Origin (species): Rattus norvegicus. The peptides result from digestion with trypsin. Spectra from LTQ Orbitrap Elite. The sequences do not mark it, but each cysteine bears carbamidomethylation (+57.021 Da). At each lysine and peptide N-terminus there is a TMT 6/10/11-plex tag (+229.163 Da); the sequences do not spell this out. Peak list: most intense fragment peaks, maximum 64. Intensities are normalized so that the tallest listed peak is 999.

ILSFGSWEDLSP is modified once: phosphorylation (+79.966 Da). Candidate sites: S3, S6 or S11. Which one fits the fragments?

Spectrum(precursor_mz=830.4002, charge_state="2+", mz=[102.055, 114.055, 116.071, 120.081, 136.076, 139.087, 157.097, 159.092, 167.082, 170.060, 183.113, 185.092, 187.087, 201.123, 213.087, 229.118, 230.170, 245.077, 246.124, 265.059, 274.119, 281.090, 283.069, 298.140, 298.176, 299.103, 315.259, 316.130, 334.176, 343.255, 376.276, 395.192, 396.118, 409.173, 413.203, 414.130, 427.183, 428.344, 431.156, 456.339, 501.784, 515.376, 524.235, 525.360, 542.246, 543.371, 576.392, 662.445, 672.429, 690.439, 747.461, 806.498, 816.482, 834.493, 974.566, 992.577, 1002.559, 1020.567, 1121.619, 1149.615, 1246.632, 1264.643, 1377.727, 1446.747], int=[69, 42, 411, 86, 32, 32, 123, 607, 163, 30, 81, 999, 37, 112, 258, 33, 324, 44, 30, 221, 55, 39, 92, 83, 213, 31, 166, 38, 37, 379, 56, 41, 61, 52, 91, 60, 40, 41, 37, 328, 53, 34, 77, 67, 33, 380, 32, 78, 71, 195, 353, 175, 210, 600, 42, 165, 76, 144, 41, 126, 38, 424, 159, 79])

Placement on S11 fits b6 at 834.493, b9 at 1264.643 and b10 at 1377.727; placement on S6 does not. The ions b3 at 543.371, b6 at 834.493 and b9 at 1264.643 fit S11 and not S3. The modification resides on S11; written in full, ILSFGSWEDLS[Phospho]P.

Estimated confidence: very strong
Peak identities: 102.055 is immonium E | 116.071 is y1 | 120.081 is immonium F | 159.092 is immonium W | 183.113 is internal-LS-H2O | 185.092 is y2-H3PO4 | 201.123 is internal-LS | 229.118 is internal-DL | 230.170 is intact tag | 245.077 is internal-ED | 246.124 is internal-SW-CO | 265.059 is y2-H2O | 274.119 is internal-SW | 281.090 is internal-LS[Phospho] | 283.069 is y2 | 298.176 is y3-H3PO4 | 315.259 is a1 | 316.130 is internal-WE | 343.255 is b1 | 396.118 is internal-DLS[Phospho] | 413.203 is y4-H3PO4 | 428.344 is a2 | 431.156 is internal-WED | 456.339 is b2 | 515.376 is a3 | 525.360 is b3-H2O | 542.246 is y5-H3PO4 | 543.371 is b3 | 662.445 is a4 | 672.429 is b4-H2O | 690.439 is b4 | 747.461 is b5 | 806.498 is a6 | 816.482 is b6-H2O | 834.493 is b6 | 992.577 is a7 | 1002.559 is b7-H2O | 1020.567 is b7 | 1121.619 is a8 | 1149.615 is b8 | 1246.632 is b9-H2O | 1264.643 is b9 | 1377.727 is b10 | 1446.747 is b11-H3PO4